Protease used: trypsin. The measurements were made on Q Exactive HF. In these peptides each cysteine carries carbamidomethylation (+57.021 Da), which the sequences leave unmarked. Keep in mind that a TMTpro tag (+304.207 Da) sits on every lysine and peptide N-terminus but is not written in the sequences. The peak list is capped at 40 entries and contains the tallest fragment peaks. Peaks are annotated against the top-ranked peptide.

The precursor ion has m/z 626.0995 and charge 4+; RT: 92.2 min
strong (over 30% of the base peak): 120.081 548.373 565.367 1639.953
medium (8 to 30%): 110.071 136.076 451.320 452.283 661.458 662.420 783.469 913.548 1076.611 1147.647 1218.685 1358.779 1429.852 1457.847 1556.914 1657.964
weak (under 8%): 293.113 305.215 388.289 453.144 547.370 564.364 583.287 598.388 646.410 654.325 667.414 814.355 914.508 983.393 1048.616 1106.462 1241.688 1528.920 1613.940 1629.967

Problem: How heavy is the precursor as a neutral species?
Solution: The expression (m/z − 1.00728) × 4 evaluates to 2500.369 Da.

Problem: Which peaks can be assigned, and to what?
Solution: y1 +K at 451.32, y2 +P at 548.37, y3 +L at 661.46, b1 +F at 452.28, b2 +L at 565.37, b3 +P at 662.42, b6 +PPG at 913.55, b7 +Y at 1076.61, b8 +A at 1147.65, b9 +A at 1218.69, a7 at 1048.62, internal YE at 293.11, internal CYE at 453.14, internal PPPGYA at 583.29, immonium F at 120.08, immonium Y at 136.08, intact tag at 305.22

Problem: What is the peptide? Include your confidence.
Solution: FLPPPGYAACYEAVLPK
Certainty: near certain

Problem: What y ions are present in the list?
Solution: y1, y2 and y3.

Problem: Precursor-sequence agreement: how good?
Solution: The calculated m/z equals 626.0994; accordingly, the error equals +0.1 ppm.

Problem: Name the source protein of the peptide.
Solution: Ryanodine receptor 2 (Ryr2, B0LPN4), residues 806 to 822.